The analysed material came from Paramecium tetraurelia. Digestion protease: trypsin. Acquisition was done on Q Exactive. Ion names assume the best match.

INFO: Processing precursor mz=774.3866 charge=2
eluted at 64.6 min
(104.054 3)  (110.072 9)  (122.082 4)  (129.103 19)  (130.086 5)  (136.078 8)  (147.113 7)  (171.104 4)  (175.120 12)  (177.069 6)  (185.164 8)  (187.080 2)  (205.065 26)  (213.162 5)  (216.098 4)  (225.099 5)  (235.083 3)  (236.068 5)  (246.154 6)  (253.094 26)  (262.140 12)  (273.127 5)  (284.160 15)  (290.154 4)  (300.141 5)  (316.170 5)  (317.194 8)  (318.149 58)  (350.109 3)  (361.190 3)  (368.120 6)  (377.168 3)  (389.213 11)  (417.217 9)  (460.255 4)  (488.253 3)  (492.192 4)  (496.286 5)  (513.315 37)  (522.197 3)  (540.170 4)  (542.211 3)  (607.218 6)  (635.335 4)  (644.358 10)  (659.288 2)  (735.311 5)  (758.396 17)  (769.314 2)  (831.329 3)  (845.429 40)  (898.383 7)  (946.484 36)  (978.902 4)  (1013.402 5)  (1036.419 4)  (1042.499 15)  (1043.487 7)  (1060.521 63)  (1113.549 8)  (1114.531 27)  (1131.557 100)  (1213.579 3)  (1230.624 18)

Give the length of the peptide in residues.
Length: 15 residues.

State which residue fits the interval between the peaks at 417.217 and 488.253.
A difference of 71.036 is observed; it matches alanine (A), residue mass 71.037.

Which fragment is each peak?
y11 (1131.557); y10 (1060.521); b3 (318.149); y8 (845.429); y5 (513.315); y9 (946.484); y11-17 (1114.531); b2 (205.065); y12 (1230.624); y7 (758.396); y10-18 (1042.499); y1 (175.120); y6 (644.358); b4 (417.217); int(LV-28) (185.164); y11-18 (1113.549); y3 (317.194); y10-17 (1043.487); y2 (246.154); a2 (177.069); y5-17 (496.286); int(LV) (213.162); int(CLV) (316.170); b3-18 (300.141); a3 (290.154); int(NT) (216.098); b12-18 (1213.579); b5 (488.253); Imm-M (104.054)

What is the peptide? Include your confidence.
- TCLVANTSNMPVAAR, 99%